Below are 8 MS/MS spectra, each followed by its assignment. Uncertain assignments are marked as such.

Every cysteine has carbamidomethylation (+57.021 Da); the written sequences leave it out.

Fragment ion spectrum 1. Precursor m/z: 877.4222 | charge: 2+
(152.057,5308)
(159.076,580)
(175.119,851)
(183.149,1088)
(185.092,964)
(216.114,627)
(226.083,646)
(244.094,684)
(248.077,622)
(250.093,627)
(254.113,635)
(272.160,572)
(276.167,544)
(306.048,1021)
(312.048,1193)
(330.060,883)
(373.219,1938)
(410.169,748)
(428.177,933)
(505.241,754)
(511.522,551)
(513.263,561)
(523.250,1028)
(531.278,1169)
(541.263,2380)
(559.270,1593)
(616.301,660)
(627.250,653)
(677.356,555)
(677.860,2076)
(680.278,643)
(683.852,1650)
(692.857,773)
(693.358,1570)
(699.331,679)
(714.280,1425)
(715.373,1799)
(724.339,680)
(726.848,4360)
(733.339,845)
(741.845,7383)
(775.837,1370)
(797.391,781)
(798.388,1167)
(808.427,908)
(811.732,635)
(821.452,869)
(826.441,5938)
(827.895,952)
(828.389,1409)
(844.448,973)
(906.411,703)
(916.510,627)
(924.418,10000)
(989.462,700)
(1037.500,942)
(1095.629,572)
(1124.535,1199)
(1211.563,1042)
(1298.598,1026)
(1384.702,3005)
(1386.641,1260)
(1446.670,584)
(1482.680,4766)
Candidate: SAIPSSSSLPLSSS[+79.9663]PTR
Confidence: 85%
Alternative assignments: SAIPSSSSLPLSS[+79.9663]SPTR (confidence 10%)
These differ only in where the modification sits.
Formula: C70H121N20O30P
Precursor mass error: +0.2 ppm
Bonds covered: 12 of 16
Order not fixed by the main ion series: S1-A2, P4-S5, P10-L11, S13-S14
Assignments under the best match:
(152.057,5308) (?)
(159.076,580) (b2)
(175.119,851) (y1)
(183.149,1088) (?)
(185.092,964) (int. PS)
(216.114,627) (?)
(226.083,646) (?)
(244.094,684) (?)
(248.077,622) (?)
(250.093,627) (?)
(254.113,635) (?)
(272.160,572) (b3)
(276.167,544) (y2)
(306.048,1021) (?)
(312.048,1193) (?)
(330.060,883) (?)
(373.219,1938) (y3)
(410.169,748) (?)
(428.177,933) (?)
(505.241,754) (?)
(511.522,551) (?)
(513.263,561) (?)
(523.250,1028) (?)
(531.278,1169) (?)
(541.263,2380) (?)
(559.270,1593) (int. PSSSSL)
(616.301,660) (y6-H3PO4)
(627.250,653) (y5)
(677.356,555) (?)
(677.860,2076) (?)
(680.278,643) (?)
(683.852,1650) (?)
(692.857,773) (y14-H3PO4²⁺)
(693.358,1570) (?)
(699.331,679) (b8-H2O)
(714.280,1425) (y6)
(715.373,1799) (?)
(724.339,680) (?)
(726.848,4360) (?)
(733.339,845) (?)
(741.845,7383) (y14²⁺)
(775.837,1370) (?)
(797.391,781) (?)
(798.388,1167) (y15²⁺)
(808.427,908) (?)
(811.732,635) (?)
(821.452,869) (?)
(826.441,5938) (y8-H3PO4)
(827.895,952) (?)
(828.389,1409) (?)
(844.448,973) (?)
(906.411,703) (y8-H2O)
(916.510,627) (?)
(924.418,10000) (y8)
(989.462,700) (?)
(1037.500,942) (y9)
(1095.629,572) (?)
(1124.535,1199) (y10)
(1211.563,1042) (y11)
(1298.598,1026) (y12)
(1384.702,3005) (y14-H3PO4)
(1386.641,1260) (?)
(1446.670,584) (?)
(1482.680,4766) (y14)

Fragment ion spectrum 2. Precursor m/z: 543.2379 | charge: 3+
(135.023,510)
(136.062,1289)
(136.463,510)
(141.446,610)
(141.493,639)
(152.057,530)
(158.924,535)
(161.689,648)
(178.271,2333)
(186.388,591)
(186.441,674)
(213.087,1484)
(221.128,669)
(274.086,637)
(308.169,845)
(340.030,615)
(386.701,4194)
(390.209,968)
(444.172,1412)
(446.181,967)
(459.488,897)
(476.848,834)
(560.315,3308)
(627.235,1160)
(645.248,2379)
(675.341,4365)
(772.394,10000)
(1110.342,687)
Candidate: no peptide assigned

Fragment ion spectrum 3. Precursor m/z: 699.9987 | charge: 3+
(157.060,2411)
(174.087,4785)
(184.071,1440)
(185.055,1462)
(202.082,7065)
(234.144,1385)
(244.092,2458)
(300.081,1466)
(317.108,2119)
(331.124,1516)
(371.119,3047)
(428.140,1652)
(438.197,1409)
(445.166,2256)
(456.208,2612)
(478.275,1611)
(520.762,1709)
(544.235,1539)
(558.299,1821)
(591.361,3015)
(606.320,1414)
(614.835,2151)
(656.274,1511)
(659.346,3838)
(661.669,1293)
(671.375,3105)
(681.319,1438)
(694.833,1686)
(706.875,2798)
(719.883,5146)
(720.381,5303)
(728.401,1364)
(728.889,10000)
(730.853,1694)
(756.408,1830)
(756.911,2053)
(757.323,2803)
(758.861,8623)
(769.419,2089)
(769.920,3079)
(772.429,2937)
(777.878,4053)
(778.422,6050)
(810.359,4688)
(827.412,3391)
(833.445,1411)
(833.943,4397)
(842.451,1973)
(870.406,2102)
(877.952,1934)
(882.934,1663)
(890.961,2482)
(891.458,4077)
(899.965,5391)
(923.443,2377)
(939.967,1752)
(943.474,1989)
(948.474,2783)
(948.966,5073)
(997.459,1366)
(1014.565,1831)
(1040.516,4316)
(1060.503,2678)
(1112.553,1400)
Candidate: NSDQVDLDVNKLTNVTS[+79.9663]R
Confidence: 75%
Alternative assignments: NSDQVDLDVNKLTNVT[+79.9663]SR (confidence 20%)
These differ only in where the modification sits.
Assignments under the best match:
(157.060,2411) (?)
(174.087,4785) (a2)
(184.071,1440) (b2-H2O)
(185.055,1462) (b2-NH3)
(202.082,7065) (b2)
(234.144,1385) (?)
(244.092,2458) (int. DQ)
(300.081,1466) (b3-NH3)
(317.108,2119) (b3)
(331.124,1516) (int. SDQ)
(371.119,3047) (?)
(428.140,1652) (b4-NH3)
(438.197,1409) (?)
(445.166,2256) (b4)
(456.208,2612) (?)
(478.275,1611) (?)
(520.762,1709) (?)
(544.235,1539) (b5)
(558.299,1821) (y5-H3PO4)
(591.361,3015) (?)
(606.320,1414) (?)
(614.835,2151) (y11-H3PO4²⁺)
(656.274,1511) (y5)
(659.346,3838) (y6-H3PO4)
(661.669,1293) (?)
(671.375,3105) (y12-H3PO4²⁺)
(681.319,1438) (?)
(694.833,1686) (?)
(706.875,2798) (?)
(719.883,5146) (?)
(720.381,5303) (?)
(728.401,1364) (?)
(728.889,10000) (y13-H3PO4²⁺)
(730.853,1694) (?)
(756.408,1830) (?)
(756.911,2053) (?)
(757.323,2803) (y6)
(758.861,8623) (?)
(769.419,2089) (?)
(769.920,3079) (?)
(772.429,2937) (y7-H3PO4)
(777.878,4053) (y13²⁺)
(778.422,6050) (y14-H3PO4²⁺)
(810.359,4688) (?)
(827.412,3391) (y14²⁺)
(833.445,1411) (?)
(833.943,4397) (?)
(842.451,1973) (y15-H3PO4²⁺)
(870.406,2102) (y7)
(877.952,1934) (?)
(882.934,1663) (y15-NH3²⁺)
(890.961,2482) (?)
(891.458,4077) (?)
(899.965,5391) (y16-H3PO4²⁺)
(923.443,2377) (?)
(939.967,1752) (?)
(943.474,1989) (y17-H3PO4²⁺)
(948.474,2783) (?)
(948.966,5073) (?)
(997.459,1366) (?)
(1014.565,1831) (y9-H3PO4)
(1040.516,4316) (?)
(1060.503,2678) (?)
(1112.553,1400) (y9)

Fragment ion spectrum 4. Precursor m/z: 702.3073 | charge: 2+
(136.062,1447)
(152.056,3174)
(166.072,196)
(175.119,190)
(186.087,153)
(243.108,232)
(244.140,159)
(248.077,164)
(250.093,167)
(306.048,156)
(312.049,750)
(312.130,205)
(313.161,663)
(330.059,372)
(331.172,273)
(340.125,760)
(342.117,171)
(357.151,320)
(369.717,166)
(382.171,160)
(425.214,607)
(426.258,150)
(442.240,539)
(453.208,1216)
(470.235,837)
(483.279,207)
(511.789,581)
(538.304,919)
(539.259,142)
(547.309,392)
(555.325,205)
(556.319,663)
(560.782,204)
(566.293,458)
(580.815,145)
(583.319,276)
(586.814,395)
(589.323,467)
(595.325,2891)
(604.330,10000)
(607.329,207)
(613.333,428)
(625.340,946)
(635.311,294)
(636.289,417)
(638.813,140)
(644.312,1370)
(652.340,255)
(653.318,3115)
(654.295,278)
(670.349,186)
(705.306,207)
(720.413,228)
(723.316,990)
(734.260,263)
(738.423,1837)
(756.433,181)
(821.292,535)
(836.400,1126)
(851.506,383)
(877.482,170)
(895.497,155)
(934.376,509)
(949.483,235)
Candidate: GGAGNIIS[+79.9663]PKSS[+79.9663]R
Confidence: 90%
Alternative assignments: GGAGNIIS[+79.9663]PKS[+79.9663]SR (confidence 5%)
These differ only in where the modification sits.
Formula: C51H92N18O24P2
Precursor mass error: -0.5 ppm
Bonds covered: 8 of 12
Order not fixed by the main ion series: G1-A3, P9-S11
Assignments under the best match:
(136.062,1447) (?)
(152.056,3174) (?)
(166.072,196) (?)
(175.119,190) (y1)
(186.087,153) (b3)
(243.108,232) (b4)
(244.140,159) (y2-H3PO4)
(248.077,164) (?)
(250.093,167) (?)
(306.048,156) (?)
(312.049,750) (?)
(312.130,205) (?)
(313.161,663) (?)
(330.059,372) (?)
(331.172,273) (y3-H3PO4)
(340.125,760) (b5-NH3)
(342.117,171) (y2)
(357.151,320) (b5)
(369.717,166) (?)
(382.171,160) (?)
(425.214,607) (?)
(426.258,150) (?)
(442.240,539) (a6)
(453.208,1216) (b6-NH3)
(470.235,837) (b6)
(483.279,207) (?)
(511.789,581) (?)
(538.304,919) (?)
(539.259,142) (?)
(547.309,392) (?)
(555.325,205) (a7)
(556.319,663) (y5-H3PO4)
(560.782,204) (y10-H3PO4²⁺)
(566.293,458) (b7-NH3)
(580.815,145) (?)
(583.319,276) (b7)
(586.814,395) (?)
(589.323,467) (?)
(595.325,2891) (?)
(604.330,10000) (?)
(607.329,207) (?)
(613.333,428) (?)
(625.340,946) (?)
(635.311,294) (?)
(636.289,417) (y5-H2O)
(638.813,140) (?)
(644.312,1370) (?)
(652.340,255) (b8-H3PO4)
(653.318,3115) (prec-H3PO4²⁺)
(654.295,278) (y5)
(670.349,186) (?)
(705.306,207) (?)
(720.413,228) (?)
(723.316,990) (y6-H3PO4)
(734.260,263) (?)
(738.423,1837) (?)
(756.433,181) (?)
(821.292,535) (y6)
(836.400,1126) (y7-H3PO4)
(851.506,383) (?)
(877.482,170) (b10-H3PO4)
(895.497,155) (?)
(934.376,509) (y7)
(949.483,235) (y8-H3PO4)

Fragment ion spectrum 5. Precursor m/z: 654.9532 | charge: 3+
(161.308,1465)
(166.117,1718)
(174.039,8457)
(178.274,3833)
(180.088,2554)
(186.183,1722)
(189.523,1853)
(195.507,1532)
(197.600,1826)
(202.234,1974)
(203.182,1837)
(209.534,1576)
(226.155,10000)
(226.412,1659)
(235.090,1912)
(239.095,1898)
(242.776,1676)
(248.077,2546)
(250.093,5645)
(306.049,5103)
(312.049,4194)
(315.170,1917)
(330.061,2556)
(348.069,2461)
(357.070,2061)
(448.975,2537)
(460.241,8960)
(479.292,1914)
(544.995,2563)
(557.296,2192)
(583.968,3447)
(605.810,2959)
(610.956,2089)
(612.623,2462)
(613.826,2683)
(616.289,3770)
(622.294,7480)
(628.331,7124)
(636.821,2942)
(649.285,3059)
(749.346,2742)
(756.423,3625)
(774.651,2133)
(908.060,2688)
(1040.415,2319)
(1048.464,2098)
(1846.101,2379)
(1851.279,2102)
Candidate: no peptide assigned

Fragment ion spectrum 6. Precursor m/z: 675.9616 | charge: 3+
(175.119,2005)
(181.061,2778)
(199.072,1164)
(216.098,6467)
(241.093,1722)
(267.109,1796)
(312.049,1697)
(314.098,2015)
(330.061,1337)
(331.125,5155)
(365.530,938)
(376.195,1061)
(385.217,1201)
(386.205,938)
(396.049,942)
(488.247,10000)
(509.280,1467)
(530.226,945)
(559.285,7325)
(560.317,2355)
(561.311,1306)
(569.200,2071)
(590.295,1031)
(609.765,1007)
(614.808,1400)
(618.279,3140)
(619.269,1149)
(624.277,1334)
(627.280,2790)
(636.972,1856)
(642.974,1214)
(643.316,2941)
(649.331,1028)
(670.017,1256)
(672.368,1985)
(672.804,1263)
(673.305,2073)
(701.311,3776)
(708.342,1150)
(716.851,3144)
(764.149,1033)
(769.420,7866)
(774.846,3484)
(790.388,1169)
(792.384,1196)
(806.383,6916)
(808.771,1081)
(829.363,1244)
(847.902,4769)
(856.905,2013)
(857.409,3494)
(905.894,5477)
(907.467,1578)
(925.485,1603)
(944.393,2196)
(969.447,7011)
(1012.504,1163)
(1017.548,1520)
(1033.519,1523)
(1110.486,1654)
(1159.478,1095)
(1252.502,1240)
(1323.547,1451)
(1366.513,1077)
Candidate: SQDFFGPHSSS[+79.9663]PIAPSER
Confidence: 75%
Alternative assignments: SQDFFGPHSS[+79.9663]SPIAPSER (confidence 20%)
These differ only in where the modification sits.
Assignments under the best match:
(175.119,2005) (y1)
(181.061,2778) (?)
(199.072,1164) (b2-NH3)
(216.098,6467) (b2)
(241.093,1722) (?)
(267.109,1796) (?)
(312.049,1697) (?)
(314.098,2015) (b3-NH3)
(330.061,1337) (?)
(331.125,5155) (b3)
(365.530,938) (?)
(376.195,1061) (?)
(385.217,1201) (y7²⁺)
(386.205,938) (?)
(396.049,942) (?)
(488.247,10000) (y4)
(509.280,1467) (?)
(530.226,945) (?)
(559.285,7325) (y5)
(560.317,2355) (?)
(561.311,1306) (?)
(569.200,2071) (?)
(590.295,1031) (?)
(609.765,1007) (?)
(614.808,1400) (?)
(618.279,3140) (?)
(619.269,1149) (?)
(624.277,1334) (y11²⁺)
(627.280,2790) (?)
(636.972,1856) (?)
(642.974,1214) (?)
(643.316,2941) (?)
(649.331,1028) (?)
(670.017,1256) (?)
(672.368,1985) (y6)
(672.804,1263) (y12²⁺)
(673.305,2073) (y12²⁺ isotope)
(701.311,3776) (y13²⁺)
(708.342,1150) (?)
(716.851,3144) (?)
(764.149,1033) (?)
(769.420,7866) (y7)
(774.846,3484) (y14²⁺)
(790.388,1169) (?)
(792.384,1196) (?)
(806.383,6916) (?)
(808.771,1081) (?)
(829.363,1244) (?)
(847.902,4769) (?)
(856.905,2013) (y16-H3PO4²⁺)
(857.409,3494) (y16-H3PO4²⁺ isotope)
(905.894,5477) (y16²⁺)
(907.467,1578) (?)
(925.485,1603) (?)
(944.393,2196) (?)
(969.447,7011) (?)
(1012.504,1163) (y10-H3PO4)
(1017.548,1520) (?)
(1033.519,1523) (?)
(1110.486,1654) (y10)
(1159.478,1095) (b11-H3PO4)
(1252.502,1240) (?)
(1323.547,1451) (?)
(1366.513,1077) (?)

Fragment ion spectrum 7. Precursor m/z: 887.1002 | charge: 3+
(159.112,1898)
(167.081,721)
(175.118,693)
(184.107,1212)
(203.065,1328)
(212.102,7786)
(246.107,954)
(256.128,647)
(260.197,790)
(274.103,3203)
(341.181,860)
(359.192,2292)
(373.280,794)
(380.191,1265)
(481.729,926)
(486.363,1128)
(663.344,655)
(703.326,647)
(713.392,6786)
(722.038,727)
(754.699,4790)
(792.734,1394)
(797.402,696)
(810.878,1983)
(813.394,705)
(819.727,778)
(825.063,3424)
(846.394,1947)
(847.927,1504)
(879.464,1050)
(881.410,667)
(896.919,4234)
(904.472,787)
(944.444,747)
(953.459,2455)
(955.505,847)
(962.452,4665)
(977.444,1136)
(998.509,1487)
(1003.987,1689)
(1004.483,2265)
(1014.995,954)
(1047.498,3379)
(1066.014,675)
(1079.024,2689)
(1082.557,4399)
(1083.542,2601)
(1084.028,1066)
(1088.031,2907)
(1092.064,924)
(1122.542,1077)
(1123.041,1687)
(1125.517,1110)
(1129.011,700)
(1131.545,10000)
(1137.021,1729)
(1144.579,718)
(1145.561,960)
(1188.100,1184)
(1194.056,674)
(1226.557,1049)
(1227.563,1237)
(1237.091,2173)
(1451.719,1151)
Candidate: not identified

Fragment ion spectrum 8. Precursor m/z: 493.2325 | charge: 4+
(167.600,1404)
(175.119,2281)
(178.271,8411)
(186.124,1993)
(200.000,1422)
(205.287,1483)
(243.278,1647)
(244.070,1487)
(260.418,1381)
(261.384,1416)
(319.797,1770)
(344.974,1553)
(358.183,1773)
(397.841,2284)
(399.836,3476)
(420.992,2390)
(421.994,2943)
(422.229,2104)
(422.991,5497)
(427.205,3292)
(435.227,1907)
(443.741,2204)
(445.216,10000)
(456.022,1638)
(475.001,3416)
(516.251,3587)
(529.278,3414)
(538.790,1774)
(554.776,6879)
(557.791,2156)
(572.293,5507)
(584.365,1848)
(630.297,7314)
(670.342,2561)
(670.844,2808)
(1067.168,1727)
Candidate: no peptide assigned

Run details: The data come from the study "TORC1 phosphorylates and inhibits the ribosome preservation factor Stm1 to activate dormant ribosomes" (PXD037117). Species in the dataset: Saccharomyces cerevisiae and Homo sapiens. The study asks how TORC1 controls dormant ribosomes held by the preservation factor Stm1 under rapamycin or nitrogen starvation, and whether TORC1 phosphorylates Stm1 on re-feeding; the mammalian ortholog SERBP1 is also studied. Instrument used: Orbitrap Fusion Lumos.